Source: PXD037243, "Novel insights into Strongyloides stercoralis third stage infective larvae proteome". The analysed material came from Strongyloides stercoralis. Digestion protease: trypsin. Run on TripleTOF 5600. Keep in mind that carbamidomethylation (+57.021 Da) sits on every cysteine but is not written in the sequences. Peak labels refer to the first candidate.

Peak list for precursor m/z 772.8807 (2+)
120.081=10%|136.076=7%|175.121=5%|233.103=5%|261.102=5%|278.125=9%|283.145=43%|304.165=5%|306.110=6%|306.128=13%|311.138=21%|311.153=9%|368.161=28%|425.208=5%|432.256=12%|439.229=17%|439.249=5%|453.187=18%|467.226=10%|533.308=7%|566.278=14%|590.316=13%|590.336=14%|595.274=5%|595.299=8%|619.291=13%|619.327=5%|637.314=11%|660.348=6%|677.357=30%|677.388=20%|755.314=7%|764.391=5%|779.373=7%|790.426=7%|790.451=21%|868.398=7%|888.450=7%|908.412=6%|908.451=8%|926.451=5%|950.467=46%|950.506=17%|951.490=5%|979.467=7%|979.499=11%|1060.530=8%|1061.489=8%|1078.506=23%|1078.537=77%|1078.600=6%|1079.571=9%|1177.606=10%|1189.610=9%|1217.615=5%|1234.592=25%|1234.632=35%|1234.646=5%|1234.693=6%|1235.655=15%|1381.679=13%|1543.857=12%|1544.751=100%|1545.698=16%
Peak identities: 175.12 y1 +R | 432.26 y4 +GSL | 533.31 y5 +T | 590.32 y6 +G | 677.36 y7 +S | 790.45 y8 +L | 950.47 y9 +C | 1078.54 y10 +Q | 1177.61 y11 +V | 1234.63 y12 +G | 1381.68 y13 +F | 311.14 b2 +YF | 368.16 b3 +G | 467.23 b4 +V | 595.30 b5 +Q | 755.31 b6 +C | 868.40 b7 +L | 1060.53 y10-H2O | 1061.49 y10-NH3 | 1217.62 y12-NH3 | 283.15 a2 | 1544.75 parent | 304.17 int. FGV | 120.08 imm. F | 136.08 imm. Y
Sequence: YFGVQCLSGTGSLR
Match probability: 0.99
Competing matches: none close
Cleavages seen: 11 of 13
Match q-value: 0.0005
Residues the ladder does not order: G11-L13